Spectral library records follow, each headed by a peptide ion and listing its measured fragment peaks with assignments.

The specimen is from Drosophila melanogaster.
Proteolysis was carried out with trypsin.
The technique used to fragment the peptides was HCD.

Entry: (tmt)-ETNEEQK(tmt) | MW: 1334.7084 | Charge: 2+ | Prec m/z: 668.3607
Peak      m/z       abundance Ion
1         100.104   4
2         101.071   3         imm(Q)
3         101.101   3
4         103.648   3
5         106.112   7
6         109.750   3
7         114.336   3
8         120.732   7
9         133.309   3
10        136.870   3
11        138.597   6
12        158.092   6
13        160.737   4
14        160.740   4
15        163.964   3
16        173.150   3
17        175.119   6
18        176.160   6
19        186.153   9
20        188.160   13
21        188.644   5
22        198.947   3
23        213.871   18
24        216.098   6
25        224.503   4
26        230.170   100       cleaved tag
27        230.176   8
28        248.181   8
29        262.151   13
30        271.643   3
31        271.651   5
32        277.778   3
33        299.946   3
34        301.983   4
35        330.234   5
36        331.217   15        a1
37        358.228   7
38        359.212   18        b1
39        376.276   9         y1
40        415.251   4
41        432.265   3         a2
42        460.261   6         b2
43        474.287   7
44        477.679   3
45        485.308   3
46        502.282   5
47        504.334   7         y2
48        574.305   7         b3
49        612.609   3
50        633.377   5         y3
51        642.092   3
52        675.352   7         a4
53        683.615   3
54        690.392   4
55        697.870   3
56        703.346   7         b4
57        705.217   3
58        754.592   3
59        788.986   3
60        792.430   4
61        804.393   5         a5
62        832.389   10        b5
63        977.511   5         y6
64        1178.584  5
Conf.: very high

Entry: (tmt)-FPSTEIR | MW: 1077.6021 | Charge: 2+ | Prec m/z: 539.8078
Peak      m/z       abundance Ion
1         102.055   5         imm(E)
2         106.121   3
3         106.123   3
4         112.087   7         imm(R-NH3)
5         116.071   7
6         120.081   7         imm(F)
7         120.743   3
8         138.613   3
9         156.113   8
10        157.097   4         int. PS-CO
11        158.093   17        y1-NH3
12        160.755   3
13        167.081   4         int. PS-H2O
14        173.150   5
15        175.119   56        y1
16        176.160   6
17        185.092   7         int. PS
18        186.153   4
19        188.160   9
20        197.129   4
21        215.139   3         int. EI-CO
22        219.113   3
23        230.170   100       cleaved tag
24        230.176   7
25        231.098   7         int. TE
26        243.134   3         int. EI
27        250.119   3
28        268.129   15        int. PST-H2O
29        271.176   12        y2-NH3
30        286.140   5         int. PST
31        288.203   45        y2
32        300.119   4         int. STE-H2O
33        301.972   5
34        301.982   5
35        318.130   3         int. STE
36        335.401   3
37        343.161   3
38        349.243   25        a1
39        371.156   4
40        377.238   31        b1
41        382.209   4
42        387.187   5
43        397.172   6
44        415.182   16        int. PSTE
45        429.486   3
46        500.272   3
47        528.267   3         int. PSTEI
48        543.313   5         b3-H2O
49        561.324   8         b3
50        600.335   3
51        605.328   4         y5
52        634.377   7         a4
53        644.360   5         b4-H2O
54        662.372   5         b4
55        685.351   7         y6-NH3
56        702.378   17        y6
57        763.418   6         a5
58        791.413   5         b5
59        849.446   3
60        903.460   3
61        919.339   3
62        920.483   5
63        921.483   6
64        924.490   5
Conf.: very high

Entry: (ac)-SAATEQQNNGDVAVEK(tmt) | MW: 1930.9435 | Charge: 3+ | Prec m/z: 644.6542
Peak      m/z       abundance Ion
1         110.071   23
2         115.087   5
3         143.118   16        int. VA-CO
4         147.113   6
5         155.082   10
6         158.093   4
7         169.097   5
8         171.113   10        int. VA
9         172.072   4         int. NG
10        173.092   7         a2
11        175.119   10
12        183.077   80        b2-H2O
13        187.108   5
14        201.087   41        b2
15        201.124   7         int. VE-CO
16        203.103   13        int. TE-CO
17        213.087   6         int. TE-H2O
18        226.119   15
19        227.859   4
20        229.118   4         int. VE
21        230.170   33        cleaved tag
22        231.098   14        int. TE
23        232.140   11
24        239.114   4
25        240.098   12        int. EQ-H2O
26        244.129   14        a3
27        246.156   5
28        255.146   4
29        257.124   8         int. QQ
30        258.109   4         int. EQ
31        272.124   33        b3
32        287.099   4         int. NGD
33        327.167   4
34        337.151   4
35        354.141   4
36        355.162   22        b4-H2O
37        359.156   5         int. TEQ
38        368.157   4
39        373.173   12        b4
40        376.276   67        y1
41        384.115   7
42        401.142   6         int. NNGD
43        459.241   6
44        460.224   4
45        484.204   12        b5-H2O
46        487.309   10        y2-H2O
47        505.319   100       y2
48        511.189   4
49        512.174   7
50        529.199   5
51        604.387   70        y3
52        622.223   4
53        623.207   6
54        675.425   64        y4
55        675.473   4
56        688.336   4
57        748.331   10
58        774.493   14        y5
59        789.385   4
60        817.380   8
61        844.510   4
62        946.543   7         y7
63        1046.514  4
64        1133.542  6
Conf.: very high